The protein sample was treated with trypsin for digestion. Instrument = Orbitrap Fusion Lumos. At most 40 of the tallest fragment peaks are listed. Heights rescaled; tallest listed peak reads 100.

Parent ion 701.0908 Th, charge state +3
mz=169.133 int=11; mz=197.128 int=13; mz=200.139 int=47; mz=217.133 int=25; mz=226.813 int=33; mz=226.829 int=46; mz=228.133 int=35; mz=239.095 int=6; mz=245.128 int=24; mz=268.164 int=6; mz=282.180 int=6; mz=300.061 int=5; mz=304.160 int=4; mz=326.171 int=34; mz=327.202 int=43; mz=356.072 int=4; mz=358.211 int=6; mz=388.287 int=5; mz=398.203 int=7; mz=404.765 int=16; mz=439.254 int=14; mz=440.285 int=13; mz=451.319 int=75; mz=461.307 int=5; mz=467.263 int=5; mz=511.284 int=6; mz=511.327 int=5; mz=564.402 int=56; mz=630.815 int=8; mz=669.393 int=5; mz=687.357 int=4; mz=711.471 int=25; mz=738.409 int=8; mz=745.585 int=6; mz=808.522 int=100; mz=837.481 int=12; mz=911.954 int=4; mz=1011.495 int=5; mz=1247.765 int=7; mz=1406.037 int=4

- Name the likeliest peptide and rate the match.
  NIVIATGSVPVELPFLK[TMTpro], 0.99

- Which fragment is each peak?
  169.13 (int(VP-CO)), 197.13 (int(VP)), 200.14 (a2), 217.13 (int(PF-CO)), 228.13 (b2), 245.13 (int(PF)), 326.17 (int(PVE)), 327.20 (b3), 358.21 (int(LPF)), 404.77 (y4^2), 439.25 (int(PVEL)), 440.29 (b4), 451.32 (y1), 461.31 (y5^2), 511.33 (b5), 564.40 (y2), 669.39 (b7), 711.47 (y3), 738.41 (b8-H2O), 808.52 (y4), 837.48 (b9-H2O)

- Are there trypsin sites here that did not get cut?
  No site was missed.

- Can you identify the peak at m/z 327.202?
  Ion b3 is the peak at m/z 327.202: the first 3 residues (NIV), charge 1+.